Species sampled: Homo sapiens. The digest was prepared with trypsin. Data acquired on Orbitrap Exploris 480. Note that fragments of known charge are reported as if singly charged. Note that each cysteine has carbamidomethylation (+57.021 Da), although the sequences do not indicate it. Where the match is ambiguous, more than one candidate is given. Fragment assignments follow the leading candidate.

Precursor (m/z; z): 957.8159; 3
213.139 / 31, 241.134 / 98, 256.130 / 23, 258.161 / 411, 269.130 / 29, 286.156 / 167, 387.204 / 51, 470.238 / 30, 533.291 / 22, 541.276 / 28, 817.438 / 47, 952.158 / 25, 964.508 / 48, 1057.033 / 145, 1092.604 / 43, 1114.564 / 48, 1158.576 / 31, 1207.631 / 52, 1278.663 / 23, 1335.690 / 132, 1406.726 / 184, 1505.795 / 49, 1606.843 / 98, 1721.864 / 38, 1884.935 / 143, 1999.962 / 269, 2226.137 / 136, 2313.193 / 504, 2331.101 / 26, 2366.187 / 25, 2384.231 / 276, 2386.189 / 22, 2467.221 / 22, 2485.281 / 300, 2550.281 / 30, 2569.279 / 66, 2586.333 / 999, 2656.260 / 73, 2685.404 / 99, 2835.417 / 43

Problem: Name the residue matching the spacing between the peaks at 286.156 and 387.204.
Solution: The step is 101.048; threonine (T) has residue mass 101.048 and matches it.

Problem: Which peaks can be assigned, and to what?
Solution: 533.291 is y(4) | 817.438 is y(7) | 964.508 is y(8) | 1092.604 is y(9) | 1207.631 is y(10) | 1278.663 is y(11) | 1335.690 is y(12) | 1406.726 is y(13) | 1505.795 is y(14) | 1606.843 is y(15) | 1721.864 is y(16) | 1884.935 is y(17) | 1999.962 is y(18) | 1057.033 is y(19)^2 | 2226.137 is y(20) | 286.156 is b(2) | 387.204 is b(3) | 2366.187 is y(22)-H2O | 2467.221 is y(23)-H2O | 2569.279 is y(24)-NH3 | 470.238 is b(4)-H2O | 541.276 is b(5)-H2O | 258.161 is a(2)

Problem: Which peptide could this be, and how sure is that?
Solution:
1. WVTTASLLDYDTVAGADKFGNICVVR - confident

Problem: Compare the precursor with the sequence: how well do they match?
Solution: The m/z should be 957.8164 in theory, so the error is -0.5 ppm.

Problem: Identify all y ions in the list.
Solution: y4, y7, y8, y9, y10, y11, y12, y13, y14, y15, y16, y17, y18, y19 and y20.

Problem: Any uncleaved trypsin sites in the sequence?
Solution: Uncut after K18; total 1.